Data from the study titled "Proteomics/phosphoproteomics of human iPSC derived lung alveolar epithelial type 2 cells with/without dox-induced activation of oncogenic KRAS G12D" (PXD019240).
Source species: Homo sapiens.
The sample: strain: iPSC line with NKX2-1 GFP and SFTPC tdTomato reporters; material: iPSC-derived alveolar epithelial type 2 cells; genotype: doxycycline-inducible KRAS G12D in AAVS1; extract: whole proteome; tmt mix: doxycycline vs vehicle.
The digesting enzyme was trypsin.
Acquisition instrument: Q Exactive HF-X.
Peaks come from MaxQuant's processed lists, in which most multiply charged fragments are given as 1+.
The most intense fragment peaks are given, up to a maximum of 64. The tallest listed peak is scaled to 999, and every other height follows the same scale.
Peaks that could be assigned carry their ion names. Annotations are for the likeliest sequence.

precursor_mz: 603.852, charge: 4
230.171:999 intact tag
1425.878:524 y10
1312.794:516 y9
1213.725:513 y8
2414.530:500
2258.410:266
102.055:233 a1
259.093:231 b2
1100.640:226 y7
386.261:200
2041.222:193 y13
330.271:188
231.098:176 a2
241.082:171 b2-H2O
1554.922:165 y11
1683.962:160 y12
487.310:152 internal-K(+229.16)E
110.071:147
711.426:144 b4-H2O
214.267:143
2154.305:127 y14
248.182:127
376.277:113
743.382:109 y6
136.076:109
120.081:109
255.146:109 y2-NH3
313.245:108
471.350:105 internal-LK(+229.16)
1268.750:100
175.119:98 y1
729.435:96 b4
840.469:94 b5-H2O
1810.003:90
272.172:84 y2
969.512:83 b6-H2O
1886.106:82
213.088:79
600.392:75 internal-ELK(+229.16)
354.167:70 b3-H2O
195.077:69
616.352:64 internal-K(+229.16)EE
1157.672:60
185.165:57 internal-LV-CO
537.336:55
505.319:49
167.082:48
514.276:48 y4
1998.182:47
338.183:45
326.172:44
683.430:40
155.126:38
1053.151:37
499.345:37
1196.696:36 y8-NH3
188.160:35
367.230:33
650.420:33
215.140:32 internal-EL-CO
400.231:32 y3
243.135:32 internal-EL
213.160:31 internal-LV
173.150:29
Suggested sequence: EELK(+229.16)EELVLK(+229.16)TQNQPR, firm
Calculated mass: 2411.3790 Da
Share of listed intensity explained: 65%
Bond coverage: 13 of 15
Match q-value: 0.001
Protein match: Transport and Golgi organization protein 1 homolog (MIA3, Q5JRA6)
Location: 616-631
Taxon: Homo sapiens
Measured neutral mass: 2411.379 Da